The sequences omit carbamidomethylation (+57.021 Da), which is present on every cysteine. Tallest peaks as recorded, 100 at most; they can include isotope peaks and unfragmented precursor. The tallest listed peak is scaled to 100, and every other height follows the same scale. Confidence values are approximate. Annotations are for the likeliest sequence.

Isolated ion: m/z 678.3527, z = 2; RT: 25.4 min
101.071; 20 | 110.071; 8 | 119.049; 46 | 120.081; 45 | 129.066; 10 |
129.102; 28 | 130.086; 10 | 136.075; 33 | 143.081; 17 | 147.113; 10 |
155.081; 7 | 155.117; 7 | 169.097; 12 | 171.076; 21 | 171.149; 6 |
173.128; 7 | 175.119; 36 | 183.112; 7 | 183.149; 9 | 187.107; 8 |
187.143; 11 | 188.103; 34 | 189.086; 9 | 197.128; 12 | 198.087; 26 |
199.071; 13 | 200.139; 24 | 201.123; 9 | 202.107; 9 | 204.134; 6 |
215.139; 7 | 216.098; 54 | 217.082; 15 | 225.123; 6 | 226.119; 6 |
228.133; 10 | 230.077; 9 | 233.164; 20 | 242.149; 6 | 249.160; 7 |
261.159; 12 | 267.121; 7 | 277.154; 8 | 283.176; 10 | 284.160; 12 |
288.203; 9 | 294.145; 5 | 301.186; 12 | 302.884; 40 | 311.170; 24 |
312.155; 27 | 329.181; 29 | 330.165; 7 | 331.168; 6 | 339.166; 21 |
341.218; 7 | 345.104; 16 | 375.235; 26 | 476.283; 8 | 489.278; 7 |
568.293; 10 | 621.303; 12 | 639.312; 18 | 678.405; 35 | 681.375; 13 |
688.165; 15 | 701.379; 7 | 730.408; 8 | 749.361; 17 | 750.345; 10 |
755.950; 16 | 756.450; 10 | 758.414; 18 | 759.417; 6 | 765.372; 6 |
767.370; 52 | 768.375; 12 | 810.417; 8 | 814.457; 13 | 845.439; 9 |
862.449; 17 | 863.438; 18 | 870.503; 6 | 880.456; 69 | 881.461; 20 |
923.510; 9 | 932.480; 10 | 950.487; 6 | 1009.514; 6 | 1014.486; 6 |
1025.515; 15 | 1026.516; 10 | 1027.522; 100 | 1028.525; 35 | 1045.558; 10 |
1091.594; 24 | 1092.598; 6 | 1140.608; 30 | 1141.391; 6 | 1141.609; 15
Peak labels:
m/z 175.119: y1 +R
m/z 288.203: y2 +L
m/z 375.235: y3 +S
m/z 476.283: y4 +T
m/z 639.312: y5 +M[Dioxidation]
m/z 767.370: y6 +Q
m/z 880.456: y7 +L
m/z 1027.522: y8 +F
m/z 1140.608: y9 +L
m/z 216.098: b2 +NT
m/z 329.181: b3 +L
m/z 621.303: y5-18
m/z 749.361: y6-18
m/z 750.345: y6-17
m/z 862.449: y7-18
m/z 1009.514: y8-18
m/z 198.087: b2-18
m/z 199.071: b2-17
m/z 311.170: b3-18
m/z 312.155: b3-17
m/z 188.103: a2
m/z 301.186: a3
m/z 171.076: TS-18 internal
m/z 173.128: SL-28 internal
m/z 183.112: SL-18 internal
m/z 187.143: TL-28 internal
m/z 189.086: TS internal
m/z 197.128: TL-18 internal
m/z 201.123: SL internal
m/z 215.139: TL internal
m/z 233.164: LF-28 internal
m/z 242.149: LQ internal
m/z 261.159: LF internal
m/z 101.071: imm. Q
m/z 120.081: imm. F
m/z 768.375: y6 iso1
m/z 881.461: y7 iso1
m/z 1028.525: y8 iso1
m/z 1141.609: y9 iso1
Best candidate: NTLFLQM[Dioxidation]TSLR [very likely]
Modified residues: dioxidation on M7
Molecular formula: C58H98N16O19S
Monoisotopic mass: 1354.6915 Da
Explained intensity: 55%
Backbone bonds with an ion: 9 of 10
Measured neutral mass: 1354.691 Da
Order not fixed by the main ion series: N1-T2

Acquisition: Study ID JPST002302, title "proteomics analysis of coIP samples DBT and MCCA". Source species: Mus musculus. Peptides were generated by digestion with trypsin. The spectra come from Q Exactive, and fragmentation was by HCD.